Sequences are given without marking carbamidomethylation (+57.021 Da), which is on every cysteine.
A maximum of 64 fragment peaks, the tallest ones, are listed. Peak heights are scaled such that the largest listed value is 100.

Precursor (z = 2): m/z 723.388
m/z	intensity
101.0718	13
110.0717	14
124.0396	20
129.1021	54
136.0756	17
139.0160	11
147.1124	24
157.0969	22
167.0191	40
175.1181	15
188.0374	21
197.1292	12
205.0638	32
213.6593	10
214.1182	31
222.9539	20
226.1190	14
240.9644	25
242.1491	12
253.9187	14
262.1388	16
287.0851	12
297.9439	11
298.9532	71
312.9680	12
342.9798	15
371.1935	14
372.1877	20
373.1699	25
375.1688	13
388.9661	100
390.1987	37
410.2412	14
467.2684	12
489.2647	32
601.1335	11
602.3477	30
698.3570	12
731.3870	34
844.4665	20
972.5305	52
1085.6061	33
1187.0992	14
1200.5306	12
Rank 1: GVGM[Oxidation]LGAIELVQDK
Est. probability: 99%
Other candidates: none
Modifications: oxidation on M4 | Elemental formula: C62H108N16O21S | Cleavages seen: 11 of 13
Matched peaks: 101.0718 immonium Q, 129.1021 a_2, 147.1124 y_1, 157.0969 b_2, 205.0638 internal GM[Oxidation], 214.1182 b_3, 242.1491 internal LGA, 262.1388 y_2, 371.1935 internal GAIE, 372.1877 y_3-18, 373.1699 y_3-17, 375.1688 internal GM[Oxidation]LG, 390.1987 y_3, 410.2412 b_5-64, 489.2647 y_4, 602.3477 y_5, 731.3870 y_6, 844.4665 y_7, 972.5305 y_9, 1085.6061 y_10

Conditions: enzyme=trypsin. The spectra come from Q Exactive, and fragmentation was by HCD.